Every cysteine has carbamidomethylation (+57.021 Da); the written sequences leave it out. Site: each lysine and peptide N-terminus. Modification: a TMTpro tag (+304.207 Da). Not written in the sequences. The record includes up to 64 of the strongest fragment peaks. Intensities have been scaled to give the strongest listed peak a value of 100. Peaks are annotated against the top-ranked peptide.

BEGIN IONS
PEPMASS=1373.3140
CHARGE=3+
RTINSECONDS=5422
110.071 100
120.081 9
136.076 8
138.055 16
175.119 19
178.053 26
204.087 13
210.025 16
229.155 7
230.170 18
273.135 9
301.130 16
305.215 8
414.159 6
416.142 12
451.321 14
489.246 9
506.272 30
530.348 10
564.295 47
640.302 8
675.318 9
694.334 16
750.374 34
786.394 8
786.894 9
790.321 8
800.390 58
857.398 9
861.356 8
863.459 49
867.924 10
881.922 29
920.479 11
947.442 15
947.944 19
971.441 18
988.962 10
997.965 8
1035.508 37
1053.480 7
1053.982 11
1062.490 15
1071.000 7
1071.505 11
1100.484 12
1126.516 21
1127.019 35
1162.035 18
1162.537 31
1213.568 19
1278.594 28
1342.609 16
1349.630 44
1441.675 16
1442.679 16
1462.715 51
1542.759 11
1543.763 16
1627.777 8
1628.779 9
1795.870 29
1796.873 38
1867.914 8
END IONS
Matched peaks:
110.071 → imm H
120.081 → imm F
136.076 → imm Y
175.119 → y1
273.135 → int HY-CO
301.130 → int HY
305.215 → tag ion
416.142 → int GDQD
489.246 → y4-NH3
506.272 → y4
564.295 → b3
694.334 → y6
750.374 → b4
800.390 → b12²⁺
857.398 → y7
863.459 → b5
881.922 → b13²⁺
920.479 → b6
947.442 → b14²⁺
947.944 → b14²⁺ 13C
971.441 → y8
988.962 → b15-H2O²⁺
997.965 → b15²⁺
1035.508 → b7
1053.480 → b16-H2O²⁺
1053.982 → b16-NH3²⁺
1062.490 → b16²⁺
1100.484 → y9
1126.516 → b17²⁺
1127.019 → b17²⁺ 13C
1162.035 → b18²⁺
1162.537 → b18²⁺ 13C
1213.568 → y10
1278.594 → b9
1342.609 → y11
1349.630 → b10
1441.675 → y12
1442.679 → y12 13C
1462.715 → b11
1627.777 → y14
1628.779 → y14 13C
1795.870 → y16
1796.873 → y16 13C
Peptide call: GSDWLGDQDAIHYMTEQAPASVVELENYGMPFSR
Reliability: 0.99
Molecular formula: C175[13C]7H270N44[15N]2O59S2
Precursor mass error: +1.1 ppm
Explained intensity: 81%
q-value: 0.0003
Protein's organism: Mus musculus
Order not shown by the fragments: G1-D3, Q8-D9, P19-A20, S21-V22, G29-M30, P31-S33

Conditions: Organisms in this study: Acyrthosiphon pisum and Mus musculus. The study introduces SDC-ACE, an enrichment method for S-palmitoylated peptides based on their co-precipitation with sodium deoxycholate under acidic conditions. It is applied to mouse brain, to six mouse tissues compared by TMTpro labelling, and to brains of diabetic db/db mice versus wild type. The sample: material: tissue membrane protein fraction (pooled TMT mix of six tissues); tmt channels: kidney, heart, brain, liver, brown adipose tissue, white adipose tissue (2 replicates each), tissue mixture; extract: SDC-ACE enriched de-palmitoylated peptides; method: TMTpro labelling, high pH RP fractionation, Orbitrap Exploris 480, HCD; fraction: high pH fraction 05. The enzyme used for digestion was trypsin. The peptide ions were fragmented by HCD.